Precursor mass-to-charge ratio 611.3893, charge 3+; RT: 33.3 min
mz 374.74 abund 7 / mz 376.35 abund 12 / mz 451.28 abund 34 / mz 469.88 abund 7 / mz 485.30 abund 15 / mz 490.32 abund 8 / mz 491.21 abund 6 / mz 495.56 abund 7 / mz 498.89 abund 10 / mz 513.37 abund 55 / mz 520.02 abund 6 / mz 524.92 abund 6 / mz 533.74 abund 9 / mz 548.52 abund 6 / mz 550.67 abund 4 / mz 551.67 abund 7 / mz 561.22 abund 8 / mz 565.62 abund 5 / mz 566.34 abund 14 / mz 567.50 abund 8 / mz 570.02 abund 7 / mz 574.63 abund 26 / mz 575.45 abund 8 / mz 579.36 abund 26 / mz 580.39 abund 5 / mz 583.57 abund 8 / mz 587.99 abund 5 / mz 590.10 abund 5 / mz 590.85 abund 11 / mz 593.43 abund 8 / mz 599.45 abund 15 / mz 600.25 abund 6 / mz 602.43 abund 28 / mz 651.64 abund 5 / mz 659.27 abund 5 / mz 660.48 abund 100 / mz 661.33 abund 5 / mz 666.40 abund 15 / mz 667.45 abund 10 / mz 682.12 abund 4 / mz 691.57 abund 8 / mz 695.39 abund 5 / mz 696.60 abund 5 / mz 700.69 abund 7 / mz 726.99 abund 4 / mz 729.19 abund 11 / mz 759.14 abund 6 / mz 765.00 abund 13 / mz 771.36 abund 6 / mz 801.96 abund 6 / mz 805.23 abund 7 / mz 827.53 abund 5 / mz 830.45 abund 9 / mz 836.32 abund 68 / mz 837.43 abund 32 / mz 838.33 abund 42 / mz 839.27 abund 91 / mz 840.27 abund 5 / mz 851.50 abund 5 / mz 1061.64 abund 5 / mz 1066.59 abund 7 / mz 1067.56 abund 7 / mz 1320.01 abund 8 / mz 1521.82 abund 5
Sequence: [TMTpro]-AHPPELK[TMTpro]K[TMTpro]
How sure: probable
Mods: a TMTpro tag on the N-terminus, a TMTpro tag on K7 and a TMTpro tag on K8 | Chemical formula: C66[13C]21H145N15[15N]6O20 | Calculated monoisotopic mass: 1831.1501 Da | Precursor mass error: -2.2 ppm | Intensity explained: 39% | Bond coverage: 4 of 7 | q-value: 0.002 | Neutral mass: 1831.146 Da
Assigned peaks:
mz 374.74 abund 7 = none / mz 376.35 abund 12 = b1 / mz 451.28 abund 34 = y1 / mz 469.88 abund 7 = none / mz 485.30 abund 15 = a2 / mz 490.32 abund 8 = none / mz 491.21 abund 6 = none / mz 495.56 abund 7 = none / mz 498.89 abund 10 = y3(2+) / mz 513.37 abund 55 = b2 / mz 520.02 abund 6 = none / mz 524.92 abund 6 = none / mz 533.74 abund 9 = none / mz 548.52 abund 6 = none / mz 550.67 abund 4 = none / mz 551.67 abund 7 = none / mz 561.22 abund 8 = none / mz 565.62 abund 5 = none / mz 566.34 abund 14 = none / mz 567.50 abund 8 = none / mz 570.02 abund 7 = none / mz 574.63 abund 26 = none / mz 575.45 abund 8 = none / mz 579.36 abund 26 = none / mz 580.39 abund 5 = none / mz 583.57 abund 8 = none / mz 587.99 abund 5 = none / mz 590.10 abund 5 = none / mz 590.85 abund 11 = none / mz 593.43 abund 8 = none / mz 599.45 abund 15 = none / mz 600.25 abund 6 = none / mz 602.43 abund 28 = none / mz 651.64 abund 5 = none / mz 659.27 abund 5 = none / mz 660.48 abund 100 = y6(2+) / mz 661.33 abund 5 = none / mz 666.40 abund 15 = none / mz 667.45 abund 10 = none / mz 682.12 abund 4 = none / mz 691.57 abund 8 = b7(2+) / mz 695.39 abund 5 = none / mz 696.60 abund 5 = none / mz 700.69 abund 7 = none / mz 726.99 abund 4 = none / mz 729.19 abund 11 = y7(2+) / mz 759.14 abund 6 = none / mz 765.00 abund 13 = none / mz 771.36 abund 6 = none / mz 801.96 abund 6 = none / mz 805.23 abund 7 = none / mz 827.53 abund 5 = none / mz 830.45 abund 9 = none / mz 836.32 abund 68 = b5 / mz 837.43 abund 32 = b5 iso1 / mz 838.33 abund 42 = none / mz 839.27 abund 91 = none / mz 840.27 abund 5 = none / mz 851.50 abund 5 = none / mz 1061.64 abund 5 = none / mz 1066.59 abund 7 = none / mz 1067.56 abund 7 = none / mz 1320.01 abund 8 = y6 / mz 1521.82 abund 5 = none

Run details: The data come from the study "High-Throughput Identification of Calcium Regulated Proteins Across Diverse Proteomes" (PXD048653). Derived from Homo sapiens. Sample conditions: strain: HEK293T; material: cell lysate, soluble fraction after heating; treatment: thermal gradient 42-62 °C (PISA); fraction: 2. The peptides come from proteins digested with trypsin. Acquisition: CID on Orbitrap Eclipse. Fragment tolerance: 0.5 m/z.